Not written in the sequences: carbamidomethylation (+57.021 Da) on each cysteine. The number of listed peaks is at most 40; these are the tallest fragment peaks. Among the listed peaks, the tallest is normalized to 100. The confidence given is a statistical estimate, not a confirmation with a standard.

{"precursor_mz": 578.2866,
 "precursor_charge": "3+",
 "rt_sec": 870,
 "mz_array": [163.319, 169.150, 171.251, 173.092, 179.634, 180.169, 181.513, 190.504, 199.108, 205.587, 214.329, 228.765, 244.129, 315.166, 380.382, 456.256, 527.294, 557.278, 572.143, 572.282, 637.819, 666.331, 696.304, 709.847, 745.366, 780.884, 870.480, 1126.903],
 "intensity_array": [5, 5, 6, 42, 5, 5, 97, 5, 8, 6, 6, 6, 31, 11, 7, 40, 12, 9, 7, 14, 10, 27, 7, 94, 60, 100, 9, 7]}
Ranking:
- TAAASGSTDTTNKAPPSR [90%]
Mods: none; Formula: C69H117N23O29; Cleavages seen: 8 of 17; Protein: Coilin tudor domain-containing protein (CHLRE_13g592400v5, A0A2K3D161); Protein's organism: Chlamydomonas reinhardtii; Order taken from the database: T1-A2, S7-T10, T11-K13, P15-R18
Fragment annotation: b2 173.09, b3 244.13, b4 315.17, y4 456.26, y5 527.29, parent-H2O^3 572.28, y12^2 637.82, y13^2 666.33, y14^2 709.85, y15^2 745.37, y16^2 780.88, y8 870.48

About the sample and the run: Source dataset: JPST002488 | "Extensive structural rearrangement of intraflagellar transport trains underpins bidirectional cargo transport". Material from Chlamydomonas reinhardtii was analysed. Recorded for this sample: strain: CC-4422 (dhc1b-3, mt+); genotype: dhc1b-3 temperature-sensitive dynein-2 heavy chain mutant; material: cilia; treatment: 34 °C for 10 hours, in situ DSSO cross-linking; medium: Tris-acetate-phosphate (TAP); extract: DSSO cross-linked peptides, size exclusion chromatography fraction; fraction: SEC B12. Digestion enzyme: trypsin. MS used: Orbitrap Eclipse.